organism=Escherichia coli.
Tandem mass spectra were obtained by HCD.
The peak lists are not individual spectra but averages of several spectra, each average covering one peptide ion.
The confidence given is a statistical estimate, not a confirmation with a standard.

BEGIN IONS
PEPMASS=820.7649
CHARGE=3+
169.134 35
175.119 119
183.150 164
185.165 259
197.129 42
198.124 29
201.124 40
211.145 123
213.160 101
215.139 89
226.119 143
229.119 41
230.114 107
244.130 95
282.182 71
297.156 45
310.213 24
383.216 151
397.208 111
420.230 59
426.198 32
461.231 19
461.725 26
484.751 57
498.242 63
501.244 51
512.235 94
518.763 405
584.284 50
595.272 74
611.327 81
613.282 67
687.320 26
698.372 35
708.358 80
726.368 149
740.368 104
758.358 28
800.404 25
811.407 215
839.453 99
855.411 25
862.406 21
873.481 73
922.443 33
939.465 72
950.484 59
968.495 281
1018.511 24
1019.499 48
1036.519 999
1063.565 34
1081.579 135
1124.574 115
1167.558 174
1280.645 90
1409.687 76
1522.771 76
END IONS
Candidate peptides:
* IVPLADDTILELMPQAEIDAHR	0.99
Modified residues: none | Elemental formula: C108H178N28O35S | Calculated mass: 2459.2730 Da | Bond coverage: 15 of 21 | Order not shown by the fragments: I1-V2, A5-I9, A20-H21
Ion assignments: 169.134 (int VP-CO); 175.119 (y1); 183.150 (int PL-CO); 185.165 (a2); 197.129 (int VP); 198.124 (int PQ-CO); 201.124 (int ID-CO); 211.145 (int PL); 213.160 (b2); 215.139 (int TI); 226.119 (int PQ); 229.119 (int ID); 282.182 (int PLA); 297.156 (int PQA); 310.213 (b3); 383.216 (y3); 397.208 (int PLAD); 426.198 (int PQAE); 461.231 (y8-H2O++); 461.725 (y8-NH3++); 498.242 (y4); 512.235 (int PLADD); 518.763 (y9++); 584.284 (y10++); 611.327 (y5); 613.282 (int PLADDT); 740.368 (y6); 811.407 (y7); 922.443 (y8-NH3); 939.465 (y8); 1018.511 (y9-H2O); 1019.499 (y18++); 1036.519 (y9); 1124.574 (y20++); 1167.558 (y10); 1280.645 (y11); 1409.687 (y12); 1522.771 (y13)